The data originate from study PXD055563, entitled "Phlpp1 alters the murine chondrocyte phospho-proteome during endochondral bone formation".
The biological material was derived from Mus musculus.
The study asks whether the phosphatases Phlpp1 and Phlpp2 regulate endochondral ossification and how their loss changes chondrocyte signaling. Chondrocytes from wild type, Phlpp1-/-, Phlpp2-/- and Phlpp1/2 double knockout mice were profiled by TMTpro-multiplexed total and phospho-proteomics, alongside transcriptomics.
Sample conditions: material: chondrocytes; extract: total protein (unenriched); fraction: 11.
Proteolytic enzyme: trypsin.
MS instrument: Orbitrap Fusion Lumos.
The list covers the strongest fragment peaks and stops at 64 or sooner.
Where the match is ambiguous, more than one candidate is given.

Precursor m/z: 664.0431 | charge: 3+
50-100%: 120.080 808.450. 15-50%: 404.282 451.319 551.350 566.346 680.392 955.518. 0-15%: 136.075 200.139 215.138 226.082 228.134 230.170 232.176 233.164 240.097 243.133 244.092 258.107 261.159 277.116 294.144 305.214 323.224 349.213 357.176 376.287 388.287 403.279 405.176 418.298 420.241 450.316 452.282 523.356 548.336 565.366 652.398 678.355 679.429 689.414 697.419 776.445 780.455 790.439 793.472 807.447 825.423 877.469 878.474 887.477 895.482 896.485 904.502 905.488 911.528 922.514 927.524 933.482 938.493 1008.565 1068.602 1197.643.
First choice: [TMTpro]-VFEQFLENLDK[TMTpro] - very strong
PTMs: a TMTpro tag on the N-terminus and a TMTpro tag on K11; Chemical formula: C80[13C]14H146N16[15N]4O26; Calculated monoisotopic mass: 1989.1068 Da; Mass error: +0.3 ppm; Intensity explained: 87%; Backbone bonds with an ion: 10 of 10; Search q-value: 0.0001; Precursor neutral mass: 1989.107 Da; Stretches of unproven order: none
Ions assigned: {"b4": 808.450, "imm F": 120.080, "y2": 566.346, "b3": 680.392, "b5": 955.518, "y1": 451.319, "b1": 404.282, "b2": 551.350, "y3": 679.429, "y4": 793.472, "tag ion": 305.214, "a5": 927.524, "a4": 780.455, "y5": 922.514, "y5-NH3": 905.488, "a1": 376.287, "internal FL-CO": 233.164, "internal FE": 277.116, "b6": 1068.602, "internal LE": 243.133, "internal NL-CO": 200.139, "y4-NH3": 776.445, "a3": 652.398, "internal LEN": 357.176, "b7": 1197.643, "internal EN": 244.092, "b4-H2O": 790.439, "internal FL": 261.159, "internal EN-H2O": 226.082, "internal FEQ": 405.176, "internal EQ-H2O": 240.097, "b5-NH3": 938.493, "internal EQ": 258.107, "y5-H2O": 904.502, "internal LE-CO": 215.138, "y2-H2O": 548.336, "a2": 523.356, "internal NL": 228.134}